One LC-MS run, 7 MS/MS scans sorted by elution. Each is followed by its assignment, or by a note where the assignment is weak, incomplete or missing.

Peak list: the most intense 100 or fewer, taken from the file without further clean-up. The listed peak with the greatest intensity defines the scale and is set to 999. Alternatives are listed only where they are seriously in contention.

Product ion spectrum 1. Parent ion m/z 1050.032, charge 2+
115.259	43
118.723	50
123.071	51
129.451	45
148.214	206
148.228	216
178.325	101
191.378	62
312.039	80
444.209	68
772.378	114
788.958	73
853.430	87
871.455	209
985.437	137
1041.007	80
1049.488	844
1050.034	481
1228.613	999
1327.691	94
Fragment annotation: 1228.61 y13+, 1327.69 y14+, 444.21 b5+, 772.38 b8+, 871.46 b9+, 853.43 b9-H2O+, 1050.03 parent++
Ranked matches:
#1 PSSTASLQVPGQSTATSGPTPK (confidence 0.60)
#2 something unlisted (confidence 0.40)
Measured neutral mass: 2098.049 Da

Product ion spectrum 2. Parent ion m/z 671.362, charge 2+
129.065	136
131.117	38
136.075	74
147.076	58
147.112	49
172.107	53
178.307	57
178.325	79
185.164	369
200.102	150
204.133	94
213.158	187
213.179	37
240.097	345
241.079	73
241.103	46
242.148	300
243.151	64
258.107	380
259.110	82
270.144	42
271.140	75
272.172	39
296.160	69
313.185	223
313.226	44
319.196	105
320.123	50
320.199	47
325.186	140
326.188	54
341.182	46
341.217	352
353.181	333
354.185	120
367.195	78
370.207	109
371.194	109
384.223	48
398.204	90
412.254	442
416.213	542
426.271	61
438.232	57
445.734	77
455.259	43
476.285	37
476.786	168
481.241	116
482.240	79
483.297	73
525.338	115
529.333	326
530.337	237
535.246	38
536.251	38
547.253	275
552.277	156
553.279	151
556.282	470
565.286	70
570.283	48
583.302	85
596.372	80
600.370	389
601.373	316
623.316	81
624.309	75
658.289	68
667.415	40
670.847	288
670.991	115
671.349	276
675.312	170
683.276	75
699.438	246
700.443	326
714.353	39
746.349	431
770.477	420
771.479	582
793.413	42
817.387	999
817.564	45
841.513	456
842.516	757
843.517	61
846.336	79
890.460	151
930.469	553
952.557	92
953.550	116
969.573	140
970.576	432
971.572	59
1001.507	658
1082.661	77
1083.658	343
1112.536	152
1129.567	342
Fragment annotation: 147.11 y1+, 204.13 y2+, 416.21 y4+, 547.25 y5+, 675.31 y6+, 746.35 y7+, 817.39 y8+, 930.47 y9+, 1001.51 y10+, 1129.57 y11+, 565.29 y11++, 213.16 b2+, 341.22 b3+, 412.25 b4+, 525.34 b5+, 596.37 b6+, 667.42 b7+, 398.20 y4-H2O+, 658.29 y6-NH3+, 1112.54 y11-NH3+, 556.28 y11-H2O++, 185.16 a2+, 313.23 a3+, 172.11 internal QA-CO, 200.10 internal QA, 242.15 internal IQ, 271.14 internal AAQ, 313.19 internal IQA, 384.22 internal QAIA, 426.27 internal IQAI, 243.15 internal IQ isotope
Ranked matches:
#1 VIQAIAAQMPDGK (confidence 0.99)
Taxon: Rhodotorula toruloides | Measured neutral mass: 1340.709 Da
Apparently also in the isolation window: EQLQAAVAPITAK, charge 2, m/z 670.38; its peaks: 258.11 b2+, 319.20 y3+, 371.19 b3+, 529.33 y5+, 570.28 b5+, 600.37 y6+, 699.44 y7+, 770.48 y8+, 841.51 y9+, 969.57 y10+, 1082.66 y11+

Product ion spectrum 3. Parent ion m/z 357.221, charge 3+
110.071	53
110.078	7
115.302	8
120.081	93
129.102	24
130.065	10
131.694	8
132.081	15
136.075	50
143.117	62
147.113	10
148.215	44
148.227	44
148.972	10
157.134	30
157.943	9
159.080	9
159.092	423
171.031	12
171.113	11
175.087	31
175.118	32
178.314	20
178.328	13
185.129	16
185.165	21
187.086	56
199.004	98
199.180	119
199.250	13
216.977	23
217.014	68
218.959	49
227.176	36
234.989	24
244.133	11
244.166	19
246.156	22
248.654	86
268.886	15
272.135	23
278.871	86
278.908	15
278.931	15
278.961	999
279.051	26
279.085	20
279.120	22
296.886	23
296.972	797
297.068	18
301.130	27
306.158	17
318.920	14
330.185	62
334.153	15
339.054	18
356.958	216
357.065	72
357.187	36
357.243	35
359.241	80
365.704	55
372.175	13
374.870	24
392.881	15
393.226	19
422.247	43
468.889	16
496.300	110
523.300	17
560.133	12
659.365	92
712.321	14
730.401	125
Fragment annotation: 175.12 y1+, 246.16 y2+, 359.24 y3+, 496.30 y4+, 248.65 y4++, 659.37 y5+, 330.19 y5++, 730.40 y6+, 365.70 y6++, 422.25 y7++, 227.18 b2+, 199.18 a2+, 110.07 immonium H, 136.08 immonium Y
Ranked matches:
#1 LLLAYHLAR (confidence 0.99)
Measured neutral mass: 1068.641 Da

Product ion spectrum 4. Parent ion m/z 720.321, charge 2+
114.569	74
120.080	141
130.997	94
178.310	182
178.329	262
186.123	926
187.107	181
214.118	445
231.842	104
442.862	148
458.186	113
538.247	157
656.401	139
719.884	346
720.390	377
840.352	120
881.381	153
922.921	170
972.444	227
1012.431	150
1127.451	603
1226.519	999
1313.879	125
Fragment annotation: 538.25 y4+, 881.38 y7+, 1012.43 y8+, 1127.45 y9+, 1226.52 y10+, 214.12 b2+, 186.12 a2+, 120.08 immonium F
Ranked matches:
#1 NVVDMDVEEFDK (confidence 0.90)
Measured neutral mass: 1438.627 Da

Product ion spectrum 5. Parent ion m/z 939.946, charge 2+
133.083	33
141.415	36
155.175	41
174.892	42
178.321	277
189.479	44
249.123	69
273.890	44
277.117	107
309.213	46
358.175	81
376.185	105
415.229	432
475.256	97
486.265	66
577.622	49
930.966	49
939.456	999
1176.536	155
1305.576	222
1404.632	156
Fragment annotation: 415.23 y4+, 486.27 y5+, 1305.58 y13+, 1404.63 y14+, 277.12 b2+, 376.19 b3+, 475.26 b4+, 358.18 b3-H2O+, 249.12 a2+
Ranked matches:
#1 EFVVVEGSGTDSWAPGNK (confidence 0.90)
Measured neutral mass: 1877.877 Da

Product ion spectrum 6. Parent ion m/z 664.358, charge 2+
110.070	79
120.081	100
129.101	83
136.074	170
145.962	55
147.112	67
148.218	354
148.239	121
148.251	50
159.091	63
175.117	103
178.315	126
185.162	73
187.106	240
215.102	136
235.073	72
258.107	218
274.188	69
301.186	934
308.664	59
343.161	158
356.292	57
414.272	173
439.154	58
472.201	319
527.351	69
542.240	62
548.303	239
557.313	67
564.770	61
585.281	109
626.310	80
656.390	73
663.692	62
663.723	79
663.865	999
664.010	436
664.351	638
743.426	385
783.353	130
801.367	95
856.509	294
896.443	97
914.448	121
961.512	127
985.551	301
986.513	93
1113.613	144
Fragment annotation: 147.11 y1+, 301.19 y3+, 414.27 y4+, 527.35 y5+, 656.39 y6+, 743.43 y7+, 856.51 y8+, 985.55 y9+, 1113.61 y10+, 557.31 y10++, 215.10 b2+, 343.16 b3+, 472.20 b4+, 585.28 b5+, 801.37 b7+, 914.45 b8+, 129.10 y1-H2O+, 548.30 y10-H2O++, 783.35 b7-H2O+, 896.44 b8-H2O+, 187.11 a2+, 664.35 parent++, 258.11 internal QE
Ranked matches:
#1 DVQEISEILPGK (confidence 0.99)
Measured neutral mass: 1326.701 Da

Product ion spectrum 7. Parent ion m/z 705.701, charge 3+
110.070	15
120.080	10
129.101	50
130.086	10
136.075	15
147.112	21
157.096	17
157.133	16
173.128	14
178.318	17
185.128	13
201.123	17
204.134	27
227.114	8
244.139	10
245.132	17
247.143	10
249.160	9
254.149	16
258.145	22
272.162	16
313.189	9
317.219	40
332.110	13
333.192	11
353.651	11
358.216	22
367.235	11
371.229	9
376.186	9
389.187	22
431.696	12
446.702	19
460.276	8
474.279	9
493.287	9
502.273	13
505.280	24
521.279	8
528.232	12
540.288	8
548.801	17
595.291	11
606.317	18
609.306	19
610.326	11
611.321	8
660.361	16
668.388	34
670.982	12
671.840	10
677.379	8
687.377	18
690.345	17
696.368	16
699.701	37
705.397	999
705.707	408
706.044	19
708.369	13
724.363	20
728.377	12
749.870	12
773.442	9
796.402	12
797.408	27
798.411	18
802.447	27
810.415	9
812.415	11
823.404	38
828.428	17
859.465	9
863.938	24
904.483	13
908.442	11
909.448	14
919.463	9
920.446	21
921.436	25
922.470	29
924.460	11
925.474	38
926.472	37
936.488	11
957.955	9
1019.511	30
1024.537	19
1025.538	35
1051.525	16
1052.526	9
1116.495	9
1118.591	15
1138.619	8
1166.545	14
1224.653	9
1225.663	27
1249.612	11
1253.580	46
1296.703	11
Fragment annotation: 147.11 y1+, 460.28 y4+, 660.36 y6+, 773.44 y7+, 904.48 y8+, 1019.51 y9+, 1118.59 y10+, 1249.61 y11+, 724.36 y13++, 936.49 y18++, 244.14 b2+, 540.29 b6+, 668.39 b7+, 548.80 b11++, 606.32 b12++, 671.84 b13++, 728.38 b14++, 828.43 b16++, 863.94 b17++, 129.10 y1-H2O+, 130.09 y1-NH3+, 258.15 y2-H2O+, 371.23 y3-H2O+, 227.11 b2-NH3+, 699.70 parent-H2O+++, 705.71 parent+++, 706.04 parent+++ isotope
Ranked matches:
#1 SRPAGAKPTMVDMIAEAIEK (confidence 0.99)
Measured neutral mass: 2114.081 Da

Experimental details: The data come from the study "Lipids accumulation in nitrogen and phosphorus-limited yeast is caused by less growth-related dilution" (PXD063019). The study covers Yarrowia lipolytica and Rhodotorula toruloides. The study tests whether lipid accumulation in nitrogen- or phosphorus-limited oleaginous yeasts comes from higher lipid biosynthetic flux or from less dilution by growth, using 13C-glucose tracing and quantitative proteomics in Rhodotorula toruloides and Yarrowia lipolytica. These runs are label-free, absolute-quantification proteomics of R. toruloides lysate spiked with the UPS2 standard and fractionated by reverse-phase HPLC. Recorded for this sample: strain: IFO0880; material: cells; method: label-free data-dependent acquisition, Orbitrap Fusion Lumos. Protease: trypsin. Fragmented by HCD.